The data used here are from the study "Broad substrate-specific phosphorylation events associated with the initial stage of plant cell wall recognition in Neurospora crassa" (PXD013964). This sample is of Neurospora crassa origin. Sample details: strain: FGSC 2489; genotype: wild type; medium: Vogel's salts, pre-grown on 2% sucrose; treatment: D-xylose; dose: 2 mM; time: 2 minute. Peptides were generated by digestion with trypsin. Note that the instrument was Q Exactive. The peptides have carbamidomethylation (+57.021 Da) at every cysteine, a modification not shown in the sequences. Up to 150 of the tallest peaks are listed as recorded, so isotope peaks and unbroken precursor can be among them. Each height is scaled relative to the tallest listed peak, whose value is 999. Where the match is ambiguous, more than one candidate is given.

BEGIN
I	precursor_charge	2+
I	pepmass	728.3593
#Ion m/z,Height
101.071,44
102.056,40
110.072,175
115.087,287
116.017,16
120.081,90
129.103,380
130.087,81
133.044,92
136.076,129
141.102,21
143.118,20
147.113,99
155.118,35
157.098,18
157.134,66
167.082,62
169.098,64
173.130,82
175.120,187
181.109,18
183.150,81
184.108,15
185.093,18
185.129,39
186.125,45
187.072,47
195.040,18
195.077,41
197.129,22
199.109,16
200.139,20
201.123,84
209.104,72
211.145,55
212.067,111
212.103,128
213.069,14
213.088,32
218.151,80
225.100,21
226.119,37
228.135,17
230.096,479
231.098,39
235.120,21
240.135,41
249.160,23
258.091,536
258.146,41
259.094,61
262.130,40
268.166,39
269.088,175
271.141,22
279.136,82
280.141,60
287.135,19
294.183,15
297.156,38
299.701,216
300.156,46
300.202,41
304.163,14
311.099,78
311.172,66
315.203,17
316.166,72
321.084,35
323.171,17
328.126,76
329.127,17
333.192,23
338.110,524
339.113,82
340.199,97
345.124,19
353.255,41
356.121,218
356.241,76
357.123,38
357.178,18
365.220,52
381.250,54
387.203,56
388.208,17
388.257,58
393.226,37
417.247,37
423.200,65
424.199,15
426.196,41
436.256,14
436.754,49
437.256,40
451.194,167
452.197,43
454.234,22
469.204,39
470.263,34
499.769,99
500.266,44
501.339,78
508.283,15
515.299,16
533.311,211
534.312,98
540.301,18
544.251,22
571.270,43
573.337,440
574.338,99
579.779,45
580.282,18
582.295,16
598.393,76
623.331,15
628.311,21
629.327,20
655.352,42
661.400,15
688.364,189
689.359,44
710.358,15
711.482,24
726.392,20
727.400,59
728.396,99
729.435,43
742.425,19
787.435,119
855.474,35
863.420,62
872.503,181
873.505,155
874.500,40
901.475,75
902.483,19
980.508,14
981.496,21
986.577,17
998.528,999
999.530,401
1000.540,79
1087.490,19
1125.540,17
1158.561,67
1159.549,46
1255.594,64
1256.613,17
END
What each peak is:
  175.12 y1+ +R
  304.16 y2+ +E
  417.25 y3+ +L
  573.34 y5+ +GV
  688.36 y6+ +D
  787.44 y7+ +V
  901.48 y8+ +N
  998.53 y9+ +P
  499.77 y9++
  1158.56 y10+ +C
  579.78 y10++
  628.31 y11++ +P
  201.12 b2+ +LS
  287.14 y2-NH3+
  981.50 y9-NH3+
  571.27 y10-NH3++
  173.13 a2+
  311.17 internal-PNV
  345.12 internal-SPC
  426.20 internal-PNVD
  102.06 imm. E
  133.04 imm. C(cam)
  500.27 y9++ M+1
  574.34 y5+ M+1
  580.28 y10++ M+1
  902.48 y8+ M+1
  999.53 y9+ M+1
  1000.54 y9+ M+2
Putative IDs:
#1 LSPCPNVDGVLER, probability 90%
Matched intensity: 29%
Bond coverage: 10 of 12
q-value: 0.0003
From protein: HAD superfamily hydrolase (NCU03731, Q1K7X7)
Location: 98-110